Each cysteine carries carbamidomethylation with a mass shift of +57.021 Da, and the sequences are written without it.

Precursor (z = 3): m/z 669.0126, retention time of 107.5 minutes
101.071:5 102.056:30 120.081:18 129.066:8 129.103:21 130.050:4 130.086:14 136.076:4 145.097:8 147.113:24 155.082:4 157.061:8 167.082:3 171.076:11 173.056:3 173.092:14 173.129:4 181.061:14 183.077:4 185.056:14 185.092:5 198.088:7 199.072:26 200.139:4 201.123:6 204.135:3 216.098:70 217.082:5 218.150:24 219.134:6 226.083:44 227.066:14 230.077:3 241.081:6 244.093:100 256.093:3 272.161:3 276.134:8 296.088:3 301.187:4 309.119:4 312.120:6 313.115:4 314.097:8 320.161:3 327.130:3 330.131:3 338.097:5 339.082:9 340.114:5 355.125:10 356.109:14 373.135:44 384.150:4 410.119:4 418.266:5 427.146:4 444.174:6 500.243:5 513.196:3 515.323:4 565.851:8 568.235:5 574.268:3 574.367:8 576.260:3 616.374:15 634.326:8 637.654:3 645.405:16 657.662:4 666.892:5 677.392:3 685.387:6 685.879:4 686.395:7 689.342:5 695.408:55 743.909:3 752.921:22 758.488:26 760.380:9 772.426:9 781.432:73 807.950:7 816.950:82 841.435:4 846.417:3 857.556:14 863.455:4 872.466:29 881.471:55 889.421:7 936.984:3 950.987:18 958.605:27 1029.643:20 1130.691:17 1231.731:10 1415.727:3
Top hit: NEEAGDGTTTATVLARSIAK [0.99]
Molecular formula: C82H141N25O33 | Calculated monoisotopic mass: 2004.0124 Da | Matched intensity: 76% | Source protein: 60 kDa heat shock protein, mitochondrial (HSPD1, P10809) | Protein positions: 106-125 | Neutral mass: 2004.016 Da
Fragment assignments: b2 (244.093), y17^2+ (816.950), y16^2+ (781.432), a2 (216.098), y18^2+ (881.471), y14^2+ (695.408), b3 (373.135), b2-H2O (226.083), immonium E (102.056), y18-H2O^2+ (872.466), y9 (958.605), y7 (758.488), y1 (147.113), y2 (218.150), y15^2+ (752.921), y1-H2O (129.103), y10 (1029.643), y11 (1130.691), y6 (645.405), y12^2+ (616.374), b3-NH3 (356.109), y8 (857.556), b2-NH3 (227.066), TA internal (173.092), y1-NH3 (130.086), b3-H2O (355.125), y12 (1231.731), y16-H2O^2+ (772.426), y11^2+ (565.851), y5 (574.367), TA-CO internal (145.097), AG internal (129.066), y14-H2O^2+ (686.395), y17-H2O^2+ (807.950), b4 (444.174), y2-NH3 (201.123), EEA-H2O internal (312.120), y4 (418.266), y13^2+ (666.892), AG-CO internal (101.071), y10^2+ (515.323), y2-H2O (200.139), TA-H2O internal (155.082), b4-NH3 (427.146), y15-H2O^2+ (743.909), ATV internal (272.161), EEA internal (330.131), GD internal (173.056), GDG internal (230.077), y19-H2O^2+ (936.984)

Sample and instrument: Species: Homo sapiens. Recorded for this sample: method: Q Exactive, LC-MS/MS. Ions fragmented via HCD.